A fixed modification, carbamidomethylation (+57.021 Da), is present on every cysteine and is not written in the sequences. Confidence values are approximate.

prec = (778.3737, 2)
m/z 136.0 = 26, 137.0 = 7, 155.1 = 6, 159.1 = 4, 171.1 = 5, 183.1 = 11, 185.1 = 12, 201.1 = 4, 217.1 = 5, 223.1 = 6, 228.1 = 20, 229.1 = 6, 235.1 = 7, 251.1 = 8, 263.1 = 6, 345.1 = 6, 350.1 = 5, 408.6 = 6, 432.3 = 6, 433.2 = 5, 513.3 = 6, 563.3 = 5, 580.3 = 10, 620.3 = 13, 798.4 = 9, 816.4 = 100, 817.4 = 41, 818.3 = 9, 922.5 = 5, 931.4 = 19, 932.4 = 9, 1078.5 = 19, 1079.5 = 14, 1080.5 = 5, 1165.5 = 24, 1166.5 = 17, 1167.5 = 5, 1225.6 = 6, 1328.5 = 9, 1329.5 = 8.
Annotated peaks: y1 (185.1), y4 (563.3), y5 (620.3), y7 (816.4), y7^2 (408.6), y8 (931.4), y9 (1078.5), y10 (1165.5), y11 (1328.5), b3 (228.1), b11 (1080.5), y7-18 (798.4), b12-18 (1225.6), imm(Y) (136.0), y7+i (817.4), y8+i (932.4), y9+i (1079.5), y10+i (1166.5), y11+i (1329.5)
Best candidate: GAVYSFDPVGSYQR(+10)
Match probability: 0.99
Competing matches: none in contention
Molecular formula: C64[13C]6H100N14[15N]4O22
Monoisotopic mass: 1554.7342 Da
Bond coverage: 9 of 13
Neutral mass: 1554.733 Da

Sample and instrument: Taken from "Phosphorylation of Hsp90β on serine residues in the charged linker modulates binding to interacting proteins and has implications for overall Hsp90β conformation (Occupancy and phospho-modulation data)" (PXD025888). This sample is of Homo sapiens origin. Instrument: Orbitrap Fusion. The fragment scans are low resolution (about ±0.5 m/z).